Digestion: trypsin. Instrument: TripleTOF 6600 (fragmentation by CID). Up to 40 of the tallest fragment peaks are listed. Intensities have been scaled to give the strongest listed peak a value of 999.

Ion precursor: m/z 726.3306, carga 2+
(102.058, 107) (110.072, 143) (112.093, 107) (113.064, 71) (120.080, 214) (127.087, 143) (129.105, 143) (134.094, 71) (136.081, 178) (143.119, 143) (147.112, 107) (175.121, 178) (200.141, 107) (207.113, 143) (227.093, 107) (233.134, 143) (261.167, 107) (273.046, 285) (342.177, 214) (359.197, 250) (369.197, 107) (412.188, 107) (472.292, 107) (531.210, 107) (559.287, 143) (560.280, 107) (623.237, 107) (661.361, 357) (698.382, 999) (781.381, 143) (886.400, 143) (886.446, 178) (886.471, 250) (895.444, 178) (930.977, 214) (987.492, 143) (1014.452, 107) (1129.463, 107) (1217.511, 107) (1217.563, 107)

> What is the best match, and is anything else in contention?
SFDDTGMPEIPSR [very high, 99%]

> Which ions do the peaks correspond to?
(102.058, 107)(?) (110.072, 143)(?) (112.093, 107)(?) (113.064, 71)(?) (120.080, 214)(imm(F)) (127.087, 143)(?) (129.105, 143)(?) (134.094, 71)(?) (136.081, 178)(?) (143.119, 143)(?) (147.112, 107)(?) (175.121, 178)(y1+) (200.141, 107)(?) (207.113, 143)(a2+) (227.093, 107)(?) (233.134, 143)(?) (261.167, 107)(?) (273.046, 285)(?) (342.177, 214)(y3-NH3+) (359.197, 250)(y3+) (369.197, 107)(?) (412.188, 107)(?) (472.292, 107)(y4+) (531.210, 107)(?) (559.287, 143)(?) (560.280, 107)(?) (623.237, 107)(b6+) (661.361, 357)(?) (698.382, 999)(y6+) (781.381, 143)(?) (886.400, 143)(?) (886.446, 178)(y8+) (886.471, 250)(?) (895.444, 178)(?) (930.977, 214)(?) (987.492, 143)(y9+) (1014.452, 107)(?) (1129.463, 107)(?) (1217.511, 107)(?) (1217.563, 107)(y11+)

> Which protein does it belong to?
Subtilisin-like protease (A0A803NS30), residues 147 to 159; number of other genes with the same peptide: 1.

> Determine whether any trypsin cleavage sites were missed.
No missed sites.

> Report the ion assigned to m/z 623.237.
At m/z 623.237: b6+, corresponding to the first 6 residues (SFDDTG), charge 1+.

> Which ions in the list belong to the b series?
b6.